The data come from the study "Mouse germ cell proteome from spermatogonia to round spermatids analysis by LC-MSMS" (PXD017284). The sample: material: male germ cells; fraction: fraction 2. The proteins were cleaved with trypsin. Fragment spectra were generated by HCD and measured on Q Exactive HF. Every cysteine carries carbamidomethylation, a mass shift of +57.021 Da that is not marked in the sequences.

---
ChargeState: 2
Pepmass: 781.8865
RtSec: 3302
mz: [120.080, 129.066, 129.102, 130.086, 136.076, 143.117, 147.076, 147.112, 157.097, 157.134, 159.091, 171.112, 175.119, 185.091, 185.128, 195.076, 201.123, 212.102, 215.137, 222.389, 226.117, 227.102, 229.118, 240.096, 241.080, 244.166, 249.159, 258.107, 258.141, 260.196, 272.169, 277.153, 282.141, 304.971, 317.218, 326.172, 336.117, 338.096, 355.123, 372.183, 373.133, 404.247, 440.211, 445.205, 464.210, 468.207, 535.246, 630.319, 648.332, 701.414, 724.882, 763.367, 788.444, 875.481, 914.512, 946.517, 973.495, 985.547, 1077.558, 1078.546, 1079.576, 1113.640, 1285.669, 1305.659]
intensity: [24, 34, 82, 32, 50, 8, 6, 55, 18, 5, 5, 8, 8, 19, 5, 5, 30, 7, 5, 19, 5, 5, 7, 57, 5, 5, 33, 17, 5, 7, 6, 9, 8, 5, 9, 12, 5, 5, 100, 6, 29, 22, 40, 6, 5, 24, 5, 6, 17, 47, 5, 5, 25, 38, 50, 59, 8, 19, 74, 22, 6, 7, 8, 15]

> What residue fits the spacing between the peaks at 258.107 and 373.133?
Difference 115.026, in line with aspartate (D) (residue mass 115.027).

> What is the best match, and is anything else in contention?
EQDIMASSPSLSGIK - 0.99

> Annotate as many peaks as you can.
y1-H2O+ at 129.102, y1-NH3+ at 130.086, internal GI-CO at 143.117, y1+ at 147.112, internal SP-CO at 157.097, internal GI at 171.112, internal SP at 185.091, internal SL at 201.123, internal DI at 229.118, b2-H2O+ at 240.096, b2-NH3+ at 241.080, b2+ at 258.107, internal LSG at 258.141, y2+ at 260.196, y3+ at 317.218, b3-H2O+ at 355.123, b3+ at 373.133, y4+ at 404.247, b4-H2O+ at 468.207, y7+ at 701.414, y8+ at 788.444, y9+ at 875.481, y10+ at 946.517, y11+ at 1077.558, y13+ at 1305.659

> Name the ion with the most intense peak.
Assignment for m/z 355.123: b3-H2O+, i.e. the first 3 residues (EQD), charge 1+ after loss of water.